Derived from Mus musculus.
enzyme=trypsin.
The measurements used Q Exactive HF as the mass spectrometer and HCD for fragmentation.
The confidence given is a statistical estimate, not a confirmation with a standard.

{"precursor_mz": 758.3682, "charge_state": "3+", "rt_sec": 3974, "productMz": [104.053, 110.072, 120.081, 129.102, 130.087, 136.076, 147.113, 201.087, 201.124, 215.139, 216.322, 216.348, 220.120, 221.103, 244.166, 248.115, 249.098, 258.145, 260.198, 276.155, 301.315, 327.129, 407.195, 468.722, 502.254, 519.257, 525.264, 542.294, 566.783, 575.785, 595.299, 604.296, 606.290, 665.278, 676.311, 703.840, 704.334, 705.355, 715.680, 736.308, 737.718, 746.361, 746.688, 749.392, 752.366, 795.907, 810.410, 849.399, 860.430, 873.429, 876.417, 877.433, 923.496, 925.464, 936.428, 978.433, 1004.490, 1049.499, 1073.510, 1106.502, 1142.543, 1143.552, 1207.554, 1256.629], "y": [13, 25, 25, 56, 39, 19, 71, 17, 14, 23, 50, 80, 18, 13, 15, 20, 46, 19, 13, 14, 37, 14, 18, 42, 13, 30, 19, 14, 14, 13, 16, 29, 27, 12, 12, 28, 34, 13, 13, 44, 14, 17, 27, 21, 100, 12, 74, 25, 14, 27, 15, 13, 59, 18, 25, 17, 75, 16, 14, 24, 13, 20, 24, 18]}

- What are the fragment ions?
  147.113 y1; 276.155 y2; 407.195 y3; 665.278 y5; 736.308 y6; 849.399 y7; 978.433 y8; 1106.502 y10; 1207.554 y11; 1004.490 y18^2; 715.680 y19^3; 129.102 y1-H2O; 130.087 y1-NH3; 258.145 y2-H2O; 248.115 b2-H2O; 249.098 b2-NH3; 705.355 b6-H2O; 936.428 b8-NH3; 468.722 b8-NH3^2; 525.264 b9-NH3^2; 575.785 b10-NH3^2; 604.296 b11-NH3^2; 703.840 b13-H2O^2; 704.334 b13-NH3^2; 795.907 b15-H2O^2; 860.430 b16-H2O^2; 752.366 prec-H2O^3; 201.087 int AE; 215.139 int IT; 104.053 immonium M; 110.072 immonium H

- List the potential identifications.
  QHGMIRTEITGAEIAEEMEK (0.99)